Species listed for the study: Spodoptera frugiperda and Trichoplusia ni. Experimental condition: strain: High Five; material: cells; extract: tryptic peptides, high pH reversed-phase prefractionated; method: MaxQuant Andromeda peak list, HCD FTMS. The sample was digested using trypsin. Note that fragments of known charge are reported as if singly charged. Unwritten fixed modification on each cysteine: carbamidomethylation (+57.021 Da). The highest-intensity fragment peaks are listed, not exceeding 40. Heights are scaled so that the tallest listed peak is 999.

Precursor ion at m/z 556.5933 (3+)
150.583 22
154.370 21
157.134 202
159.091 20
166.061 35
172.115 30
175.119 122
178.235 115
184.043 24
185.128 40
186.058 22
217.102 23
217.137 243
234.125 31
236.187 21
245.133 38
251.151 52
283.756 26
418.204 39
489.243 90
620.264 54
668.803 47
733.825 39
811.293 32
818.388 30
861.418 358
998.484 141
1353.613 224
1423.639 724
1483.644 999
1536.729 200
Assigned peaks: 175.119 -> y(1), 489.243 -> y(8)++, 668.803 -> y(12)++, 1423.639 -> y(13), 1536.729 -> y(14), 245.133 -> b(2), 620.264 -> b(6), 217.137 -> a(2)
Interpretation: MLSCAGADRLQ[+0.9840]TGMR
ID confidence: 0.50
Alternatives: anything else (0.50)
Precursor neutral mass: 1666.758 Da